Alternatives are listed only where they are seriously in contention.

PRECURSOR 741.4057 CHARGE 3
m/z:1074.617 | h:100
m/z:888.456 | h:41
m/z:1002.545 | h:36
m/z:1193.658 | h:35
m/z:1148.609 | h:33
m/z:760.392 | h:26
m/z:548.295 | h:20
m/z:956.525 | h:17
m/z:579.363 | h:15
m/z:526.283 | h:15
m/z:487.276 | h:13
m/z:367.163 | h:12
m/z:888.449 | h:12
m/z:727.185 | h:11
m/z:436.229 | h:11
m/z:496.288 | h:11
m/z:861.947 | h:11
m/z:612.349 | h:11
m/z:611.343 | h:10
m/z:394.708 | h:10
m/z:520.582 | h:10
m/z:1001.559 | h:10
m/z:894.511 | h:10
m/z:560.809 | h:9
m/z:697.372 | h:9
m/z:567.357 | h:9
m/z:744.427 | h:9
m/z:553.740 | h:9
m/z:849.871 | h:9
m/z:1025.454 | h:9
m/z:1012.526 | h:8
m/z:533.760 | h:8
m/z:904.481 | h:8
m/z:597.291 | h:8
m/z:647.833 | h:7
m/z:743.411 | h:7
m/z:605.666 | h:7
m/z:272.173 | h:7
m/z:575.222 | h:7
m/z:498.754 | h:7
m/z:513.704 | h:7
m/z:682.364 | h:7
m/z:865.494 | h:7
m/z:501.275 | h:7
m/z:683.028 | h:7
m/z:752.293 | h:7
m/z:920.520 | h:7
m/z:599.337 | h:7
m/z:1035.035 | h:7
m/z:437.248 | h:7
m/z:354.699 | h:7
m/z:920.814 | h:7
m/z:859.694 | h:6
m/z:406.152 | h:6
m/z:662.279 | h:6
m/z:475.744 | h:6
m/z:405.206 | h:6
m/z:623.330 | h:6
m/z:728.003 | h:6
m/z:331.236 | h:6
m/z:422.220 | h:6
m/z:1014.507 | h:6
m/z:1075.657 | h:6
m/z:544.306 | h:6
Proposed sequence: TREPLYQLFPLGDLVFVSK, probability 90%
Formula: C106H164N24O28
Calculated monoisotopic mass: 2221.2147 Da
Share of listed intensity explained: 32%
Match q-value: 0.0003
Residues the ladder does not order: T1-Y6, L11-K19
Assignments: 496.288 is int REPL, 501.275 is b8²⁺, 611.343 is y11²⁺, 623.330 is b10²⁺, 760.392 is b6, 888.456 is b7, 1001.559 is b8, 1074.617 is y10, 1148.609 is b9

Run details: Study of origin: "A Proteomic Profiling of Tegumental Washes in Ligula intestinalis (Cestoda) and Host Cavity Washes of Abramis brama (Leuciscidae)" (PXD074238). Sample conditions: extract: PBS wash with protease inhibitors. Digest: trypsin. Analysis was carried out on timsTOF Pro.